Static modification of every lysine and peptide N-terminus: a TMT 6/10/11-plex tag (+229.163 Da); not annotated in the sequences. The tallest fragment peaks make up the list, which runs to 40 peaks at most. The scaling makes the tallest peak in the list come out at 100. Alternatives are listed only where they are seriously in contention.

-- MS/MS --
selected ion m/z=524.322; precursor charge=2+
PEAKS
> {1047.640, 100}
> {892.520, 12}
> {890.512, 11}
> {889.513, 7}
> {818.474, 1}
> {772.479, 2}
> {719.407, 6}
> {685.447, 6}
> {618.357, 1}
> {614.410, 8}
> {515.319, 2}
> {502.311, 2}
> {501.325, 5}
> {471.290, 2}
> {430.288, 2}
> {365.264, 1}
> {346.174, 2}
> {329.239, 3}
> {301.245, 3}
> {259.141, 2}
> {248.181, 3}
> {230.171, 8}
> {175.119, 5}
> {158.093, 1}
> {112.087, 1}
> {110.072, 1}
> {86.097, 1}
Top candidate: VTALASTR
Match probability: 99%
Mods: only the fixed ones
Chemical formula: C42[13C]4H83N12[15N]O14
Monoisotopic mass: 1046.6287 Da
Backbone bonds with an ion: 7 of 7
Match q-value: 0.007
Order taken from the database: none
Marked peaks: immonium L/I = 86.097; immonium R-NH3 = 112.087; y1-NH3+ = 158.093; y1+ = 175.119; cleaved tag = 230.171; y2-NH3+ = 259.141; a1+ = 301.245; b1+ = 329.239; y3-NH3+ = 346.174; b2+ = 430.288; b3+ = 501.325; prec-H2O++ = 515.319; b4+ = 614.410; y6+ = 618.357; b5+ = 685.447; y7+ = 719.407; b6+ = 772.479; prec+ = 1047.640

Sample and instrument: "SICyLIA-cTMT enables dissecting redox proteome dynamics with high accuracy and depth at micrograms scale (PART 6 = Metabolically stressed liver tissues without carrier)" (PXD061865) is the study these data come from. Species sampled: Mus musculus. This study develops SICyLIA-TMT, which labels reduced and reversibly oxidized cysteines with light and heavy iodoacetamide and multiplexes samples with TMT, to quantify cysteine oxidation and protein levels together. This part measures liver tissue from leptin-deficient obese ob/ob mice and lean wild-type mice without a carrier channel, with all samples mixed in one TMT set. Sample details: strain: C57BL/6J background; material: liver; tmt channels: wild type and ob/ob mouse livers. Proteins were cut into peptides with trypsin. Analysis was carried out on Orbitrap Fusion Lumos. Fragments with a clear isotope pattern were recalculated as singly charged ions.